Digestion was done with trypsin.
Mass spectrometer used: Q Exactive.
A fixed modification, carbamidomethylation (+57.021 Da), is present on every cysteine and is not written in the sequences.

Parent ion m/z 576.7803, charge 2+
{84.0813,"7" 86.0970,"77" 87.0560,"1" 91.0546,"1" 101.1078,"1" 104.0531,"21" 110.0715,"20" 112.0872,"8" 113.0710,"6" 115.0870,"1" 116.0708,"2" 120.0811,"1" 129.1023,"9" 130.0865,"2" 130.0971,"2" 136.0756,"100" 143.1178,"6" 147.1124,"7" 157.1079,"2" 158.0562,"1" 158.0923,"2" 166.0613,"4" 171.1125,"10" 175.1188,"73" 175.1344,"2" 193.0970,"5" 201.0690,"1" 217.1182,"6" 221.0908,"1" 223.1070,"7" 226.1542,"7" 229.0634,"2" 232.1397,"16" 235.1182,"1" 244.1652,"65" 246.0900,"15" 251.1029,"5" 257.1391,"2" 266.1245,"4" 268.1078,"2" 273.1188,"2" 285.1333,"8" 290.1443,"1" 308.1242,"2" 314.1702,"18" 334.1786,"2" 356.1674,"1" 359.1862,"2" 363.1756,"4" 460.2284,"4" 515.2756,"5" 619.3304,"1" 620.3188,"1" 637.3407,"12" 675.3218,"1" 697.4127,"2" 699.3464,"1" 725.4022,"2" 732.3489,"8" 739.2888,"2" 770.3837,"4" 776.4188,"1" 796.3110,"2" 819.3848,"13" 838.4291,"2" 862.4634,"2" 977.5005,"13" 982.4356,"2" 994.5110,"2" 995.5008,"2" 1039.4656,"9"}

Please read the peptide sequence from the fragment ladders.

A precursor at m/z 576.7803 with charge 2+ means a neutral mass of 1151.546 Da.

The y ions, taken from the C-terminus, build up from water plus a proton (19.018):
y1 147.1124: +128.0946 = K
y2 244.1652: +97.0528 = P
y3 359.1862: +115.0210 = D
y(n) 675.3218: +316.1356 = a gap (could be C(+57.02) + R, in either order)
y(n) 732.3489: +57.0271 = G
y(n) 819.3848: +87.0359 = S
y(n) 982.4356: +163.0508 = Y
y(n) 1039.4656: +57.0300 = G
Step from the final y ion to the whole peptide (MH+): 113.09 = L/I

b series from the N-terminal end, starting value H+ (1.007):
b2 171.1125: +170.1052 = a gap (could be A + V, or G + L/I, in either order)
b3 334.1786: +163.0661 = Y

From these steps alone: LGYSG<gap 316.1356>DPK. Each L may be isoleucine.

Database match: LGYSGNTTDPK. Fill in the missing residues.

- NTT: calculated 316.138, observed 316.1356
The peptide's calculated mass is 1151.546 Da.

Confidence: 99%
Ion assignments:
m/z 147.1124: y1
m/z 244.1652: y2
m/z 359.1862: y3
m/z 675.3218: y6
m/z 732.3489: y7
m/z 819.3848: y8
m/z 982.4356: y9
m/z 1039.4656: y10
m/z 171.1125: b2
m/z 334.1786: b3
m/z 129.1023: y1-H2O
m/z 130.0865: y1-NH3
m/z 226.1542: y2-H2O
m/z 143.1178: a2
m/z 193.0970: internal GY-CO
m/z 221.0908: internal GY
m/z 223.1070: internal YS-CO
m/z 251.1029: internal YS
m/z 273.1188: internal GNT
m/z 308.1242: internal GYS
m/z 84.0813: Imm-K-NH3
m/z 86.0970: Imm-L/I
m/z 87.0560: Imm-N
m/z 101.1078: Imm-K
m/z 136.0756: Imm-Y
Probably mixed in: MNIRPLHDR [z=2] - y1 175.1188, b2 246.0900, y2 290.1443, b4 515.2756, y5 637.3407, b7 862.4634, b8 977.5005